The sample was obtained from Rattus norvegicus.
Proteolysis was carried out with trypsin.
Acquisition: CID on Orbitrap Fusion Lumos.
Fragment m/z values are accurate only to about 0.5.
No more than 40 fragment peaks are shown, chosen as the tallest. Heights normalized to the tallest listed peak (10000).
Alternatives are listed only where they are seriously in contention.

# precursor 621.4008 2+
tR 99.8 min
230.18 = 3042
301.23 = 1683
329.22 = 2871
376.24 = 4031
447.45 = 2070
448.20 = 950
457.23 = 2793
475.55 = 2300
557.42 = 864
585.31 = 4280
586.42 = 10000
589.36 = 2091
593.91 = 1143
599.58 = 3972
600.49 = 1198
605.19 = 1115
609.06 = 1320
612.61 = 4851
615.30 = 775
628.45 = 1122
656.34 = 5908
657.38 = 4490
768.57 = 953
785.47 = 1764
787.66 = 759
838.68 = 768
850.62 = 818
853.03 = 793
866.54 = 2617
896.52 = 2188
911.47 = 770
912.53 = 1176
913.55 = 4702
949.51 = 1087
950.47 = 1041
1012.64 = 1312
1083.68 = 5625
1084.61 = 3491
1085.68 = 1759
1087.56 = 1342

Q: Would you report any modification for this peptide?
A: Yes, it has a TMT 6/10/11-plex tag on the N-terminus and a TMT 6/10/11-plex tag on K7.

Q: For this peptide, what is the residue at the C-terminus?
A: K, that is, lysine.

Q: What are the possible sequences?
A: [+229.1629]-VQQAPIK[+229.1629]
How sure: very likely, 95%

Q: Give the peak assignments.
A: [(301.23, "a1+"), (329.22, "b1+"), (376.24, "y1+"), (457.23, "b2+"), (557.42, "a3+"), (585.31, "b3+"), (586.42, "y3+"), (612.61, "precursor-H2O++"), (656.34, "b4+"), (657.38, "y4+"), (785.47, "y5+"), (866.54, "b6+"), (896.52, "y6-NH3+"), (913.55, "y6+")]